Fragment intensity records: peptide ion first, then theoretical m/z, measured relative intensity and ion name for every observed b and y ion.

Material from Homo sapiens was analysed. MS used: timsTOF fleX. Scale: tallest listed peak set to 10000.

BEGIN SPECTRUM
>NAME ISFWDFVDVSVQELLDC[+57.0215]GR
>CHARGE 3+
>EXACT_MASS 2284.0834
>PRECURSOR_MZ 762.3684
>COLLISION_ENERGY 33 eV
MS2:
620.282/10000 y5, 862.409/9136 y7, 733.366/6479 y6
495.737/6089 y8^2, 990.467/5728 y8, 796.366/5391 b6
895.435/4189 b7, 588.788/4133 y10^2, 392.171/3826 y3
1010.462/3325 b8, 545.271/3044 y9^2, 1176.568/2961 y10
818.904/2571 y14^2, 367.187/2515 y6^2, 232.140/2430 y2
431.708/2430 y7^2, 1109.530/2430 b9, 695.835/2402 y12^2
745.369/2346 y13^2, 638.322/2262 y11^2, 1089.536/2179 y9
507.198/2123 y4, 649.298/1871 b5, 969.457/1815 y16^2
1196.562/1760 b10, 1086.507/1676 y18^2, 876.417/1425 y15^2
1390.663/1425 y12, 1042.991/1396 y17^2, 534.271/1229 b4
310.645/1033 y5^2, 1295.631/838 b11, 1489.732/838 y13
1552.732/698 b13, 1423.689/335 b12, 348.192/279 b3
1275.636/279 y11
END SPECTRUM

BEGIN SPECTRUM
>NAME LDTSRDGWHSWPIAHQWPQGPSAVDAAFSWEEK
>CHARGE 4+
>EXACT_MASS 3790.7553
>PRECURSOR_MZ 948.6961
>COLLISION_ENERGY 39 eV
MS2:
944.448/10000 b16^2, 671.302/7393 b11^2, 484.230/7246 y8^2
534.747/7031 b9^2, 626.796/6812 y11^2, 1085.503/6523 y19^2
578.263/6450 b10^2, 1037.488/6377 b17^2, 1306.115/6016 b23^2
1178.554/5942 b20^2, 591.277/5796 y4, 859.905/5796 y16^2
678.309/5361 y5, 1226.090/5146 y22^2, 719.829/5000 b12^2
952.944/4783 y17^2, 896.415/4421 y7, 825.378/4275 y6
1082.479/4131 y9, 1068.486/3914 b9, 718.838/3767 y13^2
1181.547/3767 y10, 967.452/3623 y8, 931.427/3115 b8
1339.616/3044 y12, 1150.043/2610 b19^2, 1493.691/2537 y14
1155.518/2391 b10, 880.419/2246 b15^2
END SPECTRUM

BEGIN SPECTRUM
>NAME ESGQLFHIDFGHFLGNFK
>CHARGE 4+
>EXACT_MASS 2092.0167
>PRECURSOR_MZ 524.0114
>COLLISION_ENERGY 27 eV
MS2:
431.732/10000 y7^2, 533.777/9829 y9^2, 578.330/8462 y5
1181.574/7949 y10, 647.833/7095 y11^2, 591.291/6924 y10^2
789.896/6665 y13^2, 716.362/6494 y12^2, 846.438/6069 y14^2
515.246/5640 b5, 294.181/4700 y2, 938.978/4443 y16^2
725.398/4272 y6, 1294.658/3162 y11, 408.224/2307 y3
919.478/2051 y8, 465.246/940 y4
END SPECTRUM

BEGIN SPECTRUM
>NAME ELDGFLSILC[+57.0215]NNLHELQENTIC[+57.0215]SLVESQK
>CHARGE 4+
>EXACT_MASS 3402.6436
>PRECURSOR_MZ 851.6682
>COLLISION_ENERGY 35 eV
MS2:
1227.602/10000 b21^2, 1171.060/9268 b20^2, 362.203/9082 y3
475.734/9082 y8^2, 998.993/8809 b17^2, 790.430/8623 y7
532.276/7339 y9^2, 703.398/7339 y6, 590.314/6973 y5
675.335/6973 b6, 358.161/6147 b3, 415.182/5869 b4
1164.593/5781 y10, 934.964/5688 b16^2, 1120.536/5415 b19^2
762.367/5137 b7, 1063.545/4954 y9, 950.461/4587 y8
1063.515/4221 b18^2, 704.343/3579 y12^2, 1535.737/3027 y13
352.203/2935 y6^2, 562.251/2844 b5, 491.246/2661 y4
889.435/2385 y15^2, 875.451/1101 b8
END SPECTRUM

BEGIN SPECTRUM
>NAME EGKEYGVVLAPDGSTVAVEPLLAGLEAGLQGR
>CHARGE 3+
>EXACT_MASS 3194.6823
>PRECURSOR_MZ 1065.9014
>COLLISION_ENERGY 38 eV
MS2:
601.342/10000 y6, 900.490/9624 y9, 647.878/7285 y13^2
530.305/6602 y5, 971.527/6416 y10, 730.384/6304 y7
886.957/6040 b18^2, 801.904/5962 b16^2, 763.362/5698 b7
951.478/5322 b19^2, 1294.748/4717 y13, 1075.576/4529 y22^2
712.399/4490 y14^2, 1113.089/4453 b22^2, 360.199/3850 y3
975.515/3699 b9, 1177.118/3584 b24^2, 1056.547/3547 b21^2
1233.660/3435 b25^2, 1333.700/3396 b27^2, 1046.552/3320 b10
542.809/3169 y11^2, 523.779/3132 b10^2, 969.536/3057 y20^2
843.468/2944 y8, 444.209/2905 b4, 1423.790/2905 y14
1197.695/2830 y12, 473.283/2754 y4, 797.452/2754 y16^2
1084.611/2717 y11, 1148.607/2605 b23^2, 837.423/2529 b17^2
1167.637/2529 y24^2, 941.026/2452 y19^2, 1418.753/2340 b29^2
897.510/2302 y18^2, 1602.801/2302 b16, 1111.095/2075 y23^2
862.430/1925 b8, 1482.782/1925 b30^2, 1522.859/1925 y15
1000.005/1887 b20^2, 1298.181/1774 b26^2, 1673.838/1736 b17
1143.604/1245 b11, 761.933/1019 y15^2, 607.272/981 b5
1217.171/906 y25^2, 1315.653/830 b13
END SPECTRUM

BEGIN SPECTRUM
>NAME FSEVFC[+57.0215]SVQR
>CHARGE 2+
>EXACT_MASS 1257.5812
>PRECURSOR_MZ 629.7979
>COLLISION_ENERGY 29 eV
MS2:
796.377/10000 y6, 895.445/8101 y7, 463.219/6836 b4
364.150/6646 b3, 489.278/6455 y4, 649.309/5825 y5
235.108/4746 b2, 1111.520/4619 y9, 402.246/4495 y3
610.287/4431 b5, 1024.488/3164 y8, 303.178/2913 y2
770.318/2786 b6
END SPECTRUM

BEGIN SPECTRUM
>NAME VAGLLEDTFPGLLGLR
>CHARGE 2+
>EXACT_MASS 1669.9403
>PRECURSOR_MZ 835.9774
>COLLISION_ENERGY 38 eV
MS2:
725.467/10000 y7, 583.345/5220 b6, 458.309/5156 y4
1217.652/3960 y11, 341.218/3584 b4, 628.414/3486 y6
698.372/3420 b7, 345.224/3274 y3, 872.535/3093 y8
946.488/2864 b9, 799.420/2749 b8, 228.134/2634 b3
1088.610/2585 y10, 454.302/1997 b5, 973.583/1865 y9
571.393/1801 y5, 288.203/1179 y2, 1100.562/1162 b11
1330.737/1031 y12, 1500.842/867 y14, 1213.646/835 b12
1383.752/589 b14, 1571.879/556 y15, 1326.730/409 b13
1043.541/393 b10, 1443.821/246 y13
END SPECTRUM

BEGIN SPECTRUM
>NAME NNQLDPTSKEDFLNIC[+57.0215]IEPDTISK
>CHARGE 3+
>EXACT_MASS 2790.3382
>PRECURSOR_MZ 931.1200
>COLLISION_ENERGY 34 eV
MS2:
588.302/10000 y10^2, 1001.981/8872 b17^2, 357.152/7744 b3
660.356/7607 y6, 1282.133/7466 y22^2, 531.760/7114 y9^2
695.318/6899 b12^2, 789.399/6689 y7, 701.866/5776 y12^2
865.423/5493 b15^2, 645.324/5425 y11^2, 751.860/5352 b13^2
1115.028/5210 b19^2, 1161.562/4858 y20^2, 1055.522/4788 y18^2
1066.502/4648 b18^2, 1104.049/4365 y19^2, 347.229/4226 y3
808.881/4084 b14^2, 585.263/4014 b5, 470.236/3591 b4
1218.104/3591 y21^2, 902.483/3450 y8, 1175.598/3311 y10
1062.514/2465 y9, 945.439/1478 b16^2, 1289.641/775 y11
END SPECTRUM

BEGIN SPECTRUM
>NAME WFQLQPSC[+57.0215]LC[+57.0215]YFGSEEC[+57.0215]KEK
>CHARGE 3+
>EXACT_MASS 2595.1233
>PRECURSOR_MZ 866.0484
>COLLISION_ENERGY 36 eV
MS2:
947.394/10000 y15^2, 1067.966/8774 y17^2, 1131.995/7212 y18^2
575.298/6938 b4, 557.248/5918 y9^2, 1225.516/5508 b19^2
462.214/5103 b3, 334.155/4695 b2, 564.281/4490 y4
966.420/3674 y8, 703.356/3401 b5, 1011.424/3264 y16^2
693.324/3062 y5, 1276.551/2177 y10
END SPECTRUM

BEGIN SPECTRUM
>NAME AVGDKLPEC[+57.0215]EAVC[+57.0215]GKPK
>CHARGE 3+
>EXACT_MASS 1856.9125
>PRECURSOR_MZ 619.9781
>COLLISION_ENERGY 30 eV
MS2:
844.411/10000 y15^2, 589.313/4426 y5, 688.381/3101 y6
759.418/2754 y7, 584.340/1783 b6, 550.258/1782 b10^2
810.436/1537 b8, 1274.587/1300 y11, 888.461/1235 y8
524.749/1017 y9^2, 637.797/994 y11^2, 585.777/977 b11^2
429.282/884 y4, 1170.546/853 b11, 1099.509/770 b10
893.945/732 y16^2, 1048.491/724 y9, 758.387/650 y13^2
815.900/640 y14^2, 694.339/585 y12^2, 244.166/572 y2
344.694/551 y6^2, 970.466/549 b9, 807.884/403 b15^2
295.160/352 y5^2, 635.311/350 b12^2, 485.737/344 b9^2
471.256/317 b5, 380.213/262 y7^2, 343.161/237 b4
681.393/234 b7, 589.271/224 y10^2, 1269.614/220 b12
372.261/213 y3, 715.326/198 b13^2, 856.411/190 b16^2
444.734/188 y8^2, 1177.534/154 y10, 228.134/148 b3
405.721/118 b8^2, 1387.671/108 y12, 743.837/97 b14^2
341.200/91 b7^2, 1429.645/89 b13, 1486.667/65 b14
END SPECTRUM

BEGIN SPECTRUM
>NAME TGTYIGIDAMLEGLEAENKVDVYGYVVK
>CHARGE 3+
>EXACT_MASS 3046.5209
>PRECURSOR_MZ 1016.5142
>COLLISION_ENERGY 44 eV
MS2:
1114.069/10000 y20^2, 642.353/8833 y11^2, 1171.583/8101 y21^2
1256.636/7954 y23^2, 260.124/7446 b3, 706.377/7446 b7
1313.178/7227 y24^2, 423.187/6934 b4, 806.914/6494 y14^2
536.271/6426 b5, 821.404/5620 b8, 891.967/4600 y16^2
742.393/4380 y13^2, 1013.031/4307 y18^2, 593.293/4160 b6
942.493/3940 y8, 565.334/3796 y5, 1228.125/3723 y22^2
728.398/3577 y6, 956.489/2920 y17^2, 1041.562/2847 y9
1078.551/1898 y19^2
END SPECTRUM

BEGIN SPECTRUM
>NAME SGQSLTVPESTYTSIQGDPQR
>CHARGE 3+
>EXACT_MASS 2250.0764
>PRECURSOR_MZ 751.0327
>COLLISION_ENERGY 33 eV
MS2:
700.337/10000 y6, 789.873/7788 y14^2, 900.453/7114 y8
839.408/5571 y15^2, 501.254/5493 y9^2, 572.279/5337 y5
813.421/4941 y7, 407.214/4783 y7^2, 673.352/4426 b7
574.283/4150 b6, 400.230/3875 y3, 741.347/3716 y13^2
273.119/3596 b3, 770.404/3398 b8, 899.447/3398 b9
889.931/3242 y16^2, 350.672/3003 y6^2, 1001.501/2688 y9
473.235/2649 b5, 1164.564/2095 y10, 515.257/1858 y4
946.473/1660 y17^2, 1438.670/1501 b14, 1578.740/1423 y14
1087.527/1305 b11, 303.178/1226 y2, 360.151/435 b4
1351.638/395 b13
END SPECTRUM

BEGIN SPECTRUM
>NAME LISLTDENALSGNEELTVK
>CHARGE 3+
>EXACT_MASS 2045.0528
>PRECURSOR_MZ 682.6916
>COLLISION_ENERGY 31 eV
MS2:
976.495/10000 y9, 889.463/9858 y8, 810.392/6045 y15^2
545.293/5898 y10^2, 1160.616/5757 y11, 314.207/4963 b3
643.366/4749 b6, 460.313/4531 y4, 957.489/4531 b9
589.356/4172 y5, 1089.579/3958 y10, 832.441/3813 y7
528.339/3525 b5, 886.452/1583 b8, 772.409/863 b7
718.398/792 y6
END SPECTRUM